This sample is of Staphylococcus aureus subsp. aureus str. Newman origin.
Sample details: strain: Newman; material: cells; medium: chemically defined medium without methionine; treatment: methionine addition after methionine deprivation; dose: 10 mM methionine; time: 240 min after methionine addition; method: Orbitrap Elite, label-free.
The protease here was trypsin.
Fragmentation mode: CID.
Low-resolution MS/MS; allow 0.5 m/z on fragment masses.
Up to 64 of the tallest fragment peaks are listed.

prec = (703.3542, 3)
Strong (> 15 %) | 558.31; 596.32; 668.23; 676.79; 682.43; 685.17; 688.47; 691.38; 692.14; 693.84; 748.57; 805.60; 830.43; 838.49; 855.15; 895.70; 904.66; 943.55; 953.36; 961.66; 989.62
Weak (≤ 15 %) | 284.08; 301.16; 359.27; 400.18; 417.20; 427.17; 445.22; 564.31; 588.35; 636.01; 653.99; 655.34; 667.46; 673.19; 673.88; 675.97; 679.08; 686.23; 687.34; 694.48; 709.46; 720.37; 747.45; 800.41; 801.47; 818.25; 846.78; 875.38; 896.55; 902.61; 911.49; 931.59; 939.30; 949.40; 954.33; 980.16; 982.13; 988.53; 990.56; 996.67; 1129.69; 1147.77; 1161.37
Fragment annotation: [(284.08, "b2-NH3"), (301.16, "b2"), (400.18, "b3"), (596.32, "y5"), (636.01, "b10++"), (655.34, "y11++"), (691.38, "b11-H2O++ or y6-H2O"), (709.46, "y6"), (805.60, "y13++"), (838.49, "y7 or b13++"), (855.15, "y14++"), (895.70, "b14++ or y15-H2O++"), (904.66, "y15++"), (911.49, "b7-NH3"), (953.36, "y8"), (954.33, "y8 iso1"), (961.66, "y16++")]
Candidate: WNVVNWEKVDELYNATK (0.99)
Molecular formula: C97H142N24O29 | Calculated monoisotopic mass: 2107.0375 Da | Precursor error: +1.6 ppm | Backbone bonds with an ion: 9 of 16 | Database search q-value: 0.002 | From protein: Superoxide dismutase [Mn/Fe] 1 (sodA, P0A0J1) | Protein positions: 183-199 | Species: Staphylococcus aureus | Order taken from the database: N5-W6, E7-V9, Y13-K17